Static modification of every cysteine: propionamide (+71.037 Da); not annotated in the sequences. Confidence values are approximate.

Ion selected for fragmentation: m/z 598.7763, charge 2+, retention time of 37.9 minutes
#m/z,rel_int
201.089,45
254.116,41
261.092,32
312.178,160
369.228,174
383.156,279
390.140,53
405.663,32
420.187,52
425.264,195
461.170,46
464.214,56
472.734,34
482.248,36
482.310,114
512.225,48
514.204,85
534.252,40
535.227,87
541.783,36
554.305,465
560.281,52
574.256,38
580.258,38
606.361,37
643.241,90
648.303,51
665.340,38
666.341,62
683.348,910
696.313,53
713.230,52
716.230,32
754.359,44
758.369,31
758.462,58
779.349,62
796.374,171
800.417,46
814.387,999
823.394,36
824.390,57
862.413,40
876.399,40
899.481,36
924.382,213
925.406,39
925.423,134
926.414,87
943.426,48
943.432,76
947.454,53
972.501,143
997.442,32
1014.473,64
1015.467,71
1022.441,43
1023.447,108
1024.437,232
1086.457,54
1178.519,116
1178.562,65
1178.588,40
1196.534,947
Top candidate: (-17.03)-QAAEMEELHR
Conf.: 99%
Elemental formula: C49H77N15O18S
Calculated mass: 1195.5292 Da
Backbone bonds with an ion: 8 of 9
Neutral mass: 1195.538 Da
Residues whose order the peaks leave open: Q1-A2
Assignments: 312.178 y2 | 425.264 y3 | 554.305 y4 | 683.348 y5 | 814.387 y6 | 943.432 y7 | 1014.473 y8 | 254.116 b3 | 383.156 b4 | 514.204 b5 | 643.241 b6 | 1022.441 b9 | 665.340 y5-H2O | 796.374 y6-H2O | 925.423 y7-H2O | 926.414 y7-NH3 | 997.442 y8-NH3 | 534.252 y9-H2O²⁺ | 1196.534 p | 201.089 internal-AE | 261.092 internal-EM | 461.170 internal-AEME | 1015.467 y8 M+1

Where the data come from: Origin (species): Homo sapiens. The digestion used trypsin. Data were collected on timsTOF Pro.